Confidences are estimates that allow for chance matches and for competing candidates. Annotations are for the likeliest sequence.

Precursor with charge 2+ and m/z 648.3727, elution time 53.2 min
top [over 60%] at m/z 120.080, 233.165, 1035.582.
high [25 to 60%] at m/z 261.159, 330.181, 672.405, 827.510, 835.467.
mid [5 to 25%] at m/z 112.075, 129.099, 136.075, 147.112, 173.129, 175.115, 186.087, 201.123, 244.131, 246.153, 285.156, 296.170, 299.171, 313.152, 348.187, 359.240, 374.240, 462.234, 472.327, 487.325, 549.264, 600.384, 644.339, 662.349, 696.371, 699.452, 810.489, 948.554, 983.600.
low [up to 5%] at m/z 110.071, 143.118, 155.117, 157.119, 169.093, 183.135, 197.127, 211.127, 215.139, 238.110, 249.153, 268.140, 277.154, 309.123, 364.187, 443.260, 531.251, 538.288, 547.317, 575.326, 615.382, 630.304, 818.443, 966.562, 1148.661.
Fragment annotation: 147.112 is y1+ +K, 374.240 is y3+ +IN, 487.325 is y4+ +L, 1148.661 is y10+, 261.159 is b2+ +FL, 547.317 is b5+ +AKS, 662.349 is b6+ +D, 1035.582 is b9+ +FLI, 575.326 is b10++ +N, 244.131 is y2-NH3+, 818.443 is y7-H2O+, 443.260 is b4-NH3+, 644.339 is b6-H2O+, 233.165 is a2+, 120.080 is immonium F
Proposed peptide: FLAKSDFLINK
Match probability: 99%
Alternative assignments: none in contention
Modified residues: none
Error: +1.8 ppm
Matched intensity: 43%
Neutral mass: 1294.731 Da
Order not shown by the fragments: A3-S5

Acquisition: Protease used: trypsin.